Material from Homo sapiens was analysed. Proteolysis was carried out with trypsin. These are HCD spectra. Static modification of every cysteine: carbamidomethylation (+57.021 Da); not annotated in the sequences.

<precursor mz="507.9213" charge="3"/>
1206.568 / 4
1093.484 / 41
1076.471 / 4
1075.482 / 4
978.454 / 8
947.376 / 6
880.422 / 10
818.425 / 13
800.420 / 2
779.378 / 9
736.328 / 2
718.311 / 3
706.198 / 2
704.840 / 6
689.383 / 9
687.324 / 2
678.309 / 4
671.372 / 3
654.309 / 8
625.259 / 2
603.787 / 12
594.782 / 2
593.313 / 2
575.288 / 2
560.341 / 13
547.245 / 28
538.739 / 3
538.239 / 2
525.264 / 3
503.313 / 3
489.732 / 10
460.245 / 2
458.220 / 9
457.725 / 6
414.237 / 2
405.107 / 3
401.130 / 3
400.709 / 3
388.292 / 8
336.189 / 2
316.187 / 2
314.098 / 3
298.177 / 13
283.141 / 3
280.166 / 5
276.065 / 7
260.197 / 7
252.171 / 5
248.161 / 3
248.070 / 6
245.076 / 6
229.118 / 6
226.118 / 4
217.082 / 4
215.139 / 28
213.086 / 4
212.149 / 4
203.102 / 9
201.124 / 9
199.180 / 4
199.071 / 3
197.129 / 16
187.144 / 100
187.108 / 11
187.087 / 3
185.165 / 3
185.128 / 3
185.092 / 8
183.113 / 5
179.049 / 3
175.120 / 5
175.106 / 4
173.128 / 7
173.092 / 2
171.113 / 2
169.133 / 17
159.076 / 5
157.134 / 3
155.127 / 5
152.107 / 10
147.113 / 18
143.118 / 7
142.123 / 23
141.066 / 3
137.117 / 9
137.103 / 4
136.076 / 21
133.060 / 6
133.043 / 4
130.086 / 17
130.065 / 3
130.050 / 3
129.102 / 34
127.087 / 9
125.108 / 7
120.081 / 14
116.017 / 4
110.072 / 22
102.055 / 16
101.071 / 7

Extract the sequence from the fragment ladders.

The neutral mass of the precursor (m/z 507.9213, 3+) is 1520.742 Da.

The y ladder begins at 19.018 (water plus a proton) and is read from the C-terminus:
y1 147.113: +128.095 = K
y2 260.197: +113.084 = L/I
y3 388.292: +128.095 = K
y5 560.341: +172.049 = a gap (could be D + G, in either order)
y6 689.383: +129.042 = E
y7 818.425: +129.042 = E
y8 978.454: +160.029 = C(+57.02)
y9 1093.484: +115.030 = tentatively D
y10 1206.568: +113.084 = L/I
From the final y ion to the whole peptide (MH+): 315.18 = a gap that this step does not resolve

Starting from a proton (1.007), the b series reads from the N-terminus:
b2 215.139: +214.132 = a gap (could be L/I + T, in either order)
b3 316.187: +101.048 = T

Partial sequence: <214.132>TL<115.030>CEE<172.049>KLK. L stands for leucine or isoleucine, which have the same mass.

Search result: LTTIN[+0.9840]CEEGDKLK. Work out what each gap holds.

LT accounts for the 214.132 gap (calc. 214.132).
N[+0.9840] accounts for the 115.030 gap (calc. 115.027).
GD accounts for the 172.049 gap (calc. 172.048).
Total: 1520.739 Da calculated, 1520.742 Da from the precursor.

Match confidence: confident, 99%
Labelled peaks:
102.06	E immonium
129.10	y1-H2O
130.09	y1-NH3
133.04	C(cam) immonium
147.11	y1
175.11	internal TT-CO
185.09	internal TT-H2O
187.14	a2
197.13	b2-H2O
201.12	internal IN[+0.9840]-CO
203.10	internal TT
215.14	b2
229.12	internal IN[+0.9840]
248.07	internal N[+0.9840]C-CO
260.20	y2
276.07	internal N[+0.9840]C
298.18	b3-H2O
316.19	b3
336.19	y6-H2O²⁺
388.29	y3
400.71	y7-H2O²⁺
405.11	internal N[+0.9840]CE
414.24	internal GDKL
489.73	y8²⁺
538.24	y9-H2O²⁺
547.25	y9²⁺
560.34	y5
594.78	y10-H2O²⁺
603.79	y10²⁺
654.31	y11²⁺
671.37	y6-H2O
689.38	y6
704.84	y12²⁺
800.42	y7-H2O
818.43	y7
978.45	y8
1075.48	y9-H2O
1093.48	y9
1206.57	y10